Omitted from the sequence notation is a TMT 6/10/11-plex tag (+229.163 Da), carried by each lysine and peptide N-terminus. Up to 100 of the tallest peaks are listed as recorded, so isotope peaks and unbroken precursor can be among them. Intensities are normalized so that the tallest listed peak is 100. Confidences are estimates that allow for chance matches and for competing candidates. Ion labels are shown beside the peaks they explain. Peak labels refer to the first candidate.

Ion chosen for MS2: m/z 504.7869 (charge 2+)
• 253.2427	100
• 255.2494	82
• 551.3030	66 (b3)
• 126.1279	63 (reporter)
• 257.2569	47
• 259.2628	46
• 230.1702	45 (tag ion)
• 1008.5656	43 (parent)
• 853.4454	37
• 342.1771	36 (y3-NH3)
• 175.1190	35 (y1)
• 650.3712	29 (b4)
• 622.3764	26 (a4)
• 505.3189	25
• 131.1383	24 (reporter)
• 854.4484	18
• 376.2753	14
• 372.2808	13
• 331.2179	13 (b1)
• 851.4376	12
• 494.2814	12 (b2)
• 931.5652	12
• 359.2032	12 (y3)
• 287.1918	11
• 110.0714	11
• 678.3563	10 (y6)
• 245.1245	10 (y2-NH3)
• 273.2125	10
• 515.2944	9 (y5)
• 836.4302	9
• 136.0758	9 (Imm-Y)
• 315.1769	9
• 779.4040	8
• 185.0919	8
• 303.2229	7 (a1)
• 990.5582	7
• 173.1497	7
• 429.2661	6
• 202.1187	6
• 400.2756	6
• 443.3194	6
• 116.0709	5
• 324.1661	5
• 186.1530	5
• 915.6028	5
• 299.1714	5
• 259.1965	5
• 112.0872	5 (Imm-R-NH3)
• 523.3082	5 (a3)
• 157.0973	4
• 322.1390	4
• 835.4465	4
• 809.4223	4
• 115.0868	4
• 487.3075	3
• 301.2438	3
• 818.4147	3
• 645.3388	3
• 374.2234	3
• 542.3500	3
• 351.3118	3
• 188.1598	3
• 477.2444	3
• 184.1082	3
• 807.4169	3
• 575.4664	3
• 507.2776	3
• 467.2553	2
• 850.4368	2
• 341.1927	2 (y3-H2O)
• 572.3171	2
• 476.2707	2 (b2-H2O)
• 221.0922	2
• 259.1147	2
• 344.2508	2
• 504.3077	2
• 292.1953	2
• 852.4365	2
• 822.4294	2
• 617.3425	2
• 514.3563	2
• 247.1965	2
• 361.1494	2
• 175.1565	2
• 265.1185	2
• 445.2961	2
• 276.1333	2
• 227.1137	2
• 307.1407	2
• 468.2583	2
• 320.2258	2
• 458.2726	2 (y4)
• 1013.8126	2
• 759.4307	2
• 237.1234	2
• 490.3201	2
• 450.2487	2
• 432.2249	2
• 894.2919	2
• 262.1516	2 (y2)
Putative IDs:
* TYGVPSR, probability 0.99
Chemical formula: C42[13C]4H74N11[15N]O13
Precursor error: -1.0 ppm
Intensity explained: 42%
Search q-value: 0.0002
Protein match: Guanine nucleotide-binding protein subunit beta (KIW84_070133, A0A9D4VEV3)
Residues: 51-57
Species: Pisum sativum
Observed mass: 1007.559 Da

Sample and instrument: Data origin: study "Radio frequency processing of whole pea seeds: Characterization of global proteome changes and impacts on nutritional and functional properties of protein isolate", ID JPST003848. Derived from Lathyrus oleraceus subsp. oleraceus. Sample details: material: seed protein isolate. Proteolysis was carried out with trypsin. Instrument = Q Exactive.